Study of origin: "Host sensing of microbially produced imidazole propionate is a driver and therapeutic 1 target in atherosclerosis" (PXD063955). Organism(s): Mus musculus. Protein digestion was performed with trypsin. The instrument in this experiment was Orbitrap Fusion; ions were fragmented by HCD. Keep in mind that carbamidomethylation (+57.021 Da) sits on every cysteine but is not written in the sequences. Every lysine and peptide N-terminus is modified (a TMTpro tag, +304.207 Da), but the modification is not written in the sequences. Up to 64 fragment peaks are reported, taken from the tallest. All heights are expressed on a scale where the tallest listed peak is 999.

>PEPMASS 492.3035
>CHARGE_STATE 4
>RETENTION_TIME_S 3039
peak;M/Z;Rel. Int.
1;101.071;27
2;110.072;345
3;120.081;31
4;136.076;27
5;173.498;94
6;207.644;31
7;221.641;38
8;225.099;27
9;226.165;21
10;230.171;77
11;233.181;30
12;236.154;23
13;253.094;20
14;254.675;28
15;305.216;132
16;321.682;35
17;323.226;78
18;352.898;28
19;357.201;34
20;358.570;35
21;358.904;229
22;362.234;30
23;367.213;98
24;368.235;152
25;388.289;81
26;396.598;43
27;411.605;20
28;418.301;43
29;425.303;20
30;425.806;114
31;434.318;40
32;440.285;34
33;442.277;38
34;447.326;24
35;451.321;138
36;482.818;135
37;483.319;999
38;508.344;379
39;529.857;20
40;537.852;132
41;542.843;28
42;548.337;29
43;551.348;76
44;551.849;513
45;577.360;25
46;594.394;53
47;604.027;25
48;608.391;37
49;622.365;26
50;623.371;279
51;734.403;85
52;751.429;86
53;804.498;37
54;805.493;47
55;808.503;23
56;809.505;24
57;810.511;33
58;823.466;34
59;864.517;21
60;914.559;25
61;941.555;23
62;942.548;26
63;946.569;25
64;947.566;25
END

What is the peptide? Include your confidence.
IKDHLQN[+0.9840]GK (99%)

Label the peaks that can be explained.
101.071: immonium Q, 110.072: immonium H, 225.099: DH-CO internal, 226.165: y1 2+, 253.094: DH internal, 254.675: y2 2+, 305.216: whole tag, 368.235: b4 3+, 418.301: b1, 425.806: b2 2+, 451.321: y1, 483.319: b3 2+, 508.344: y2, 542.843: b4-H2O 2+, 548.337: KD internal, 551.849: b4 2+, 608.391: b5 2+, 623.371: y3, 734.403: y4-NH3, 751.429: y4, 864.517: y5

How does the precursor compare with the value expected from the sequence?
Error +1.0 ppm vs. calculated m/z 492.3030.

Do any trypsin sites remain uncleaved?
The missed-cleavage count is 1, with no cut after K2.

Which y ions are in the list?
y1, y2, y3, y4 and y5.

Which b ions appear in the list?
b1, b2, b3, b4 and b5.